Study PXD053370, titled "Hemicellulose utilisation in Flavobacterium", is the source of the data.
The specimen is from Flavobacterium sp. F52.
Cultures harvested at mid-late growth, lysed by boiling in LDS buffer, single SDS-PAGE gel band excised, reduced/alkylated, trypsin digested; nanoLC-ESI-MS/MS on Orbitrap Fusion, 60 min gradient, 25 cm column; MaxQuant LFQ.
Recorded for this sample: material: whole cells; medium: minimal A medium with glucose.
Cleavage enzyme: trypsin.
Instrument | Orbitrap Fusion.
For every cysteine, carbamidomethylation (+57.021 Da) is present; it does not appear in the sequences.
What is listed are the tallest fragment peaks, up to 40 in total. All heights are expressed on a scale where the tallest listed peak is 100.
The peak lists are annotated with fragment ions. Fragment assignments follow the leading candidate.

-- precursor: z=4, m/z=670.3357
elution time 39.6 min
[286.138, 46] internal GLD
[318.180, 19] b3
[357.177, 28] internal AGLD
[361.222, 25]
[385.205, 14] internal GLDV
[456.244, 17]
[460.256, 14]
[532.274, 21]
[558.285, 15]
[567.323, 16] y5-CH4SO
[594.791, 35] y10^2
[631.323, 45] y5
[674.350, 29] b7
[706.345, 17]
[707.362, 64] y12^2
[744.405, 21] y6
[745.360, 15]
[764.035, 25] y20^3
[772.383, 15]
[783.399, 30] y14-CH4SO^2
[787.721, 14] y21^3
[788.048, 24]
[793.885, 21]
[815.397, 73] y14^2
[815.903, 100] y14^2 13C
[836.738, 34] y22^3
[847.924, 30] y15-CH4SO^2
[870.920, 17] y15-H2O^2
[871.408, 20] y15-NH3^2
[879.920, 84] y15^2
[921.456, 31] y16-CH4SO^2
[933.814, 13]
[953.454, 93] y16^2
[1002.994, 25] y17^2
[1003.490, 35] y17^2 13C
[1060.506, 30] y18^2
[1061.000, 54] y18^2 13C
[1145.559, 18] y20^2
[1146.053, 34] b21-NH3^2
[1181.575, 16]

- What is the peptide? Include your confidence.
  VAFAGLDVFESEPKPEM[Oxidation]AILM[Oxidation]HSK (0.99)

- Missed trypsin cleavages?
  No site was missed.

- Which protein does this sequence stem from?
  D-isomer specific 2-hydroxyacid dehydrogenase (NU08_3913, A0A444VTN4, Flavobacterium anhuiense), residues 262 to 285; it is shared, with other genes numbering 1.